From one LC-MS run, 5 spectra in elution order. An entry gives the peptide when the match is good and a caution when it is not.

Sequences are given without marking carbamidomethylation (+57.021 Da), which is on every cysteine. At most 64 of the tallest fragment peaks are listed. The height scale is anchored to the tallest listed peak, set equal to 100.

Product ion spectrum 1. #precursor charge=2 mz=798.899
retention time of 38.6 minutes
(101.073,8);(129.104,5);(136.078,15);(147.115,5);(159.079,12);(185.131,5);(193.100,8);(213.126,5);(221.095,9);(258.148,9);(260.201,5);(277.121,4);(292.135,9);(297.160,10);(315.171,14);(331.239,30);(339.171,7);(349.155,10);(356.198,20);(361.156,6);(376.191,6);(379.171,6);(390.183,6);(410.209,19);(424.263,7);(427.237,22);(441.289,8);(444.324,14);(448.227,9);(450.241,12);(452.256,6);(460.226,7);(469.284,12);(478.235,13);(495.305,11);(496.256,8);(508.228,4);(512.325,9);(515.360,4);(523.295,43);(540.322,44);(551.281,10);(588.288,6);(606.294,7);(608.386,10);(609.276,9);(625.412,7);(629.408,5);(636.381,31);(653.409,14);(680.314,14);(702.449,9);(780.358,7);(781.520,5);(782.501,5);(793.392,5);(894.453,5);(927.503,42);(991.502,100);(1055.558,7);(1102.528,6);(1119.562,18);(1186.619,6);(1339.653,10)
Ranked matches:
#1 SAVGYQPTLATEM(+15.99)GR 99%
PTMs: oxidation on M13 | Chemical formula: C67H109N19O24S | Monoisotopic mass: 1595.7614 Da | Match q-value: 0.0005 | Species: Brochothrix thermosphacta
Peaks accounted for:
- imm(Q), 101.073
- imm(Y), 136.078
- b(2), 159.079
- b(3), 258.148
- b(4)-H2O, 297.160
- b(4), 315.171
- internal GYQ, 349.155
- internal VGYQ, 448.227
- a(5), 450.241
- b(5)-H2O, 460.226
- b(5), 478.235
- y(9)^2, 496.256
- y(4), 508.228
- y(10)-H2O^2, 551.281
- b(6)-H2O, 588.288
- b(6), 606.294
- y(5), 609.276
- y(6), 680.314
- y(7), 793.392
- y(8), 894.453
- y(9)-CH4SO, 927.503
- y(9), 991.502
- y(10)-CH4SO, 1055.558
- y(10)-NH3, 1102.528
- y(10), 1119.562
- y(12), 1339.653

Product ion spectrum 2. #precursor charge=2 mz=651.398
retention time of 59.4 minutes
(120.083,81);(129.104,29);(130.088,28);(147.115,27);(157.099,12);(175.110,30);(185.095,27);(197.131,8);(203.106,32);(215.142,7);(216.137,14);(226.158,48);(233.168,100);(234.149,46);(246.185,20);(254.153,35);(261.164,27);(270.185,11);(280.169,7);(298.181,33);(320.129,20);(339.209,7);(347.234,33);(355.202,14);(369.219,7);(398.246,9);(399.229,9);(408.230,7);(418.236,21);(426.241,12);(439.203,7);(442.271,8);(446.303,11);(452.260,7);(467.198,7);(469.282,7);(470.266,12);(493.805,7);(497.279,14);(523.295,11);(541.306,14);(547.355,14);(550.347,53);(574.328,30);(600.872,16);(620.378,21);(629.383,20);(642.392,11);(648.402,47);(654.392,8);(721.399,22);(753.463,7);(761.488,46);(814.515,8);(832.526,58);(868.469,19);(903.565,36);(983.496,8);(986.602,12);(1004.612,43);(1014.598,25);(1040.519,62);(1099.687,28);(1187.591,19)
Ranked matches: no peptide assigned

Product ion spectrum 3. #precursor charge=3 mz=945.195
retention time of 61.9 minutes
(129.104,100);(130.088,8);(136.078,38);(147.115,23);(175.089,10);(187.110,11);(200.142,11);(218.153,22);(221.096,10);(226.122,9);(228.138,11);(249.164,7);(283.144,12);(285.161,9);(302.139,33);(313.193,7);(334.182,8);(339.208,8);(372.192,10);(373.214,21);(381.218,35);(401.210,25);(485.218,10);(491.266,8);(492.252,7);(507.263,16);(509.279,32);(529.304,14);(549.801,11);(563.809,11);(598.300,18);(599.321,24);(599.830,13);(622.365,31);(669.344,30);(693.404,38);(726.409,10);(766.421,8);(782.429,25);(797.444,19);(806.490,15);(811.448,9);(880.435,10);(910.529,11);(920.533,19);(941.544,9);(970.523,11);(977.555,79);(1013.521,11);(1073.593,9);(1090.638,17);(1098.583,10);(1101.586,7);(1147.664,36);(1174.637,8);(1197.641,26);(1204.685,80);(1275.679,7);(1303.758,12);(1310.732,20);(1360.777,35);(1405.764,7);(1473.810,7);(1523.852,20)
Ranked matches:
#1 VSDVKPGQW(+15.99)LAIYGVGGLGNLALQYAK 70%
Peaks accounted for:
- y(1)-H2O, 129.104
- y(1)-NH3, 130.088
- imm(Y), 136.078
- y(1), 147.115
- b(2), 187.110
- y(2)-H2O, 200.142
- y(2), 218.153
- internal YG, 221.096
- internal NL, 228.138
- internal PGQ, 283.144
- internal LGN, 285.161
- b(3), 302.139
- internal ALQ, 313.193
- internal IYG, 334.182
- a(4), 373.214
- y(3), 381.218
- b(4), 401.210
- internal PGQW(+15.99), 485.218
- y(4)-H2O, 491.266
- y(4)-NH3, 492.252
- b(9)^2, 507.263
- y(4), 509.279
- b(5), 529.304
- b(10)^2, 563.809
- b(11)^2, 599.321
- y(5), 622.365
- internal PGQW(+15.99)LA, 669.344
- y(6), 693.404
- y(7), 806.490
- b(8), 811.448
- y(8), 920.533
- y(9), 977.555
- b(9), 1013.521
- y(10), 1090.638
- y(11), 1147.664
- b(11), 1197.641
- y(12), 1204.685
- y(13), 1303.758
- b(12), 1310.732
- y(14), 1360.777
- y(15), 1523.852

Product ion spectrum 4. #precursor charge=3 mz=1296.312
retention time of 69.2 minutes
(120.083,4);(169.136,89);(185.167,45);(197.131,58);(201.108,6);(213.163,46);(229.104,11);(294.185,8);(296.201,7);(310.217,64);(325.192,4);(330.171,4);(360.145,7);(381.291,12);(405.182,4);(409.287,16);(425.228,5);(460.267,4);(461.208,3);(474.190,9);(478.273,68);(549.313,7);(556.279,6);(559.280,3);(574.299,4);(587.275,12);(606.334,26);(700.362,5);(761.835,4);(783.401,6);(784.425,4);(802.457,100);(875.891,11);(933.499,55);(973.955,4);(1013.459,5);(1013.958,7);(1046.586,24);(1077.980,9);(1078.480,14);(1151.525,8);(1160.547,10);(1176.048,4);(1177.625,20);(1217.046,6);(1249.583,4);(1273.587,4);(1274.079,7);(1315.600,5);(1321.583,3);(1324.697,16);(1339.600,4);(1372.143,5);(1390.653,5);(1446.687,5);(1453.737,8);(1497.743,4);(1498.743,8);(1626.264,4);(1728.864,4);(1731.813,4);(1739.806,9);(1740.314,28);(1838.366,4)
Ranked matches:
#1 VLPVPMMNIINGGSHADN(-17.03)SIDFQEFMIMPVGAPSFK 15%
#2 VLPVPMMNIIN(-17.03)GGSHADNSIDFQEFMIMPVGAPSFK 15%
These differ only in where the modification sits.
Peaks accounted for for the leading candidate:
- imm(F), 120.083
- internal PV-CO, 169.136
- a(2), 185.167
- internal PV, 197.131
- internal PM-CO, 201.108
- b(2), 213.163
- internal PM, 229.104
- y(2), 294.185
- b(3), 310.217
- internal PVGA, 325.192
- internal PMM, 360.145
- a(4), 381.291
- internal FQE, 405.182
- b(4), 409.287
- internal PVPM, 425.228
- internal PMMN, 474.190
- y(4), 478.273
- y(5), 549.313
- internal PMMNI, 587.275
- y(6), 606.334
- internal PMMNII, 700.362
- y(8), 802.457
- y(9), 933.499
- y(10), 1046.586
- y(11), 1177.625
- y(12), 1324.697
- y(27)^2, 1446.687
- y(13), 1453.737
- y(15), 1728.864

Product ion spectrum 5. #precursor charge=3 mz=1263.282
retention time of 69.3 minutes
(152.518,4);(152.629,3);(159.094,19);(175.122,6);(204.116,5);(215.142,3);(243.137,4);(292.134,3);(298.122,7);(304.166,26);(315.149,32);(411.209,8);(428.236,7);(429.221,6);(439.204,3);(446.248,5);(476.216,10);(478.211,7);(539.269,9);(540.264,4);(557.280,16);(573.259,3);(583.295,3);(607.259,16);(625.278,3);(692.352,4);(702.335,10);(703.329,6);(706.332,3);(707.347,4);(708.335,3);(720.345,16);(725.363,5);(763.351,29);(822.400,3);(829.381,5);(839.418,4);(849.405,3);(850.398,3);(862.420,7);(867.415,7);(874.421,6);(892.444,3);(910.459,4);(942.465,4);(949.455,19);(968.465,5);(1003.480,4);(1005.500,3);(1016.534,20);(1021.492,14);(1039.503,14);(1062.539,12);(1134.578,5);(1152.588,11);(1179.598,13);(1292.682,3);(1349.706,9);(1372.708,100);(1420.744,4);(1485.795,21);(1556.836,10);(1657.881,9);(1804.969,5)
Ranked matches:
#1 AEASDVANAIYDGTDAIMLSGETAAGLYPAEAVATMAR isolated at M+1 60%
Peaks accounted for:
- y(1), 175.122
- b(6), 573.259
- b(9), 829.381
- b(10), 942.465
- y(10), 1016.534
- y(11), 1179.598
- y(12), 1292.682
- y(13), 1349.706
- y(14), 1420.744

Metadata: Conditions of this sample: material: bacterial cells; medium: meat simulation medium; time: exponential growth phase. Digestion of the proteins employed trypsin. The instrument in this experiment was Q Exactive HF-X; ions were fragmented by HCD.